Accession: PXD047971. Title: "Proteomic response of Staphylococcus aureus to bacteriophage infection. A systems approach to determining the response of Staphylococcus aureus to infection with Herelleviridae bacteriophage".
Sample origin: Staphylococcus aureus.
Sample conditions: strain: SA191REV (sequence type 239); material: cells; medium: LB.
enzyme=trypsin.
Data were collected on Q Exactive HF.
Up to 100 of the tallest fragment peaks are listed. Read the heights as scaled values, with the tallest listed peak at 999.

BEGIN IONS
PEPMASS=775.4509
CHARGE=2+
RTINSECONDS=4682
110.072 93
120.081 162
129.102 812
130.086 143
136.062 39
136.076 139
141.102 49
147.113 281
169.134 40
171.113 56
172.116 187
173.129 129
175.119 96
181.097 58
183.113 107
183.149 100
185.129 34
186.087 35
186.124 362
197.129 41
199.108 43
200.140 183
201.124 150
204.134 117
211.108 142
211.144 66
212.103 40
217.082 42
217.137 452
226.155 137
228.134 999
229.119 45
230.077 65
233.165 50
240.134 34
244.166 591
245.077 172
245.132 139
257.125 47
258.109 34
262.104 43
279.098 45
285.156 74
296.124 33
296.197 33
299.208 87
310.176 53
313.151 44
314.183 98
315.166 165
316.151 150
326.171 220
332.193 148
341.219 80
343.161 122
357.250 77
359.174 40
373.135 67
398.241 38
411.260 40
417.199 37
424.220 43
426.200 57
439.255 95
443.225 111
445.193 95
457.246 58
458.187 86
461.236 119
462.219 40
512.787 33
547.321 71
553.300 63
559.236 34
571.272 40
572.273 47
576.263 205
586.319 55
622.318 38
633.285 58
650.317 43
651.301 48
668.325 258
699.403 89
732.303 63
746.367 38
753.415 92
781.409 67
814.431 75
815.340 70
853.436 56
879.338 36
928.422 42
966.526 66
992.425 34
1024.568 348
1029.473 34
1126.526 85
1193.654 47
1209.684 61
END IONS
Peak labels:
y1	147.113
y2	244.166
y3	357.250
y5	586.319
y6	699.403
y7	814.431
y9	1024.568
y9^2	512.787
y11	1209.684
b2	228.134
b3	341.219
b4	398.241
b11	1193.654
y1-H2O	129.102
y1-NH3	130.086
y2-H2O	226.155
b2-NH3	211.108
a2	200.140
internal NIG	285.156
internal IGK	299.208
internal PID	326.171
internal DIN	343.161
internal PIDI	439.255
internal DIND	458.187
internal PIDIN	553.300
internal PIDIND	668.325
Top candidate: INIGKPIDINDLPK (0.99)
Molecular formula: C70H120N18O21
Explained intensity: 46%
Bond coverage: 10 of 13
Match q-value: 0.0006
Precursor neutral mass: 1548.887 Da
Order not fixed by the main ion series: I1-N2, P6-I7, N10-D11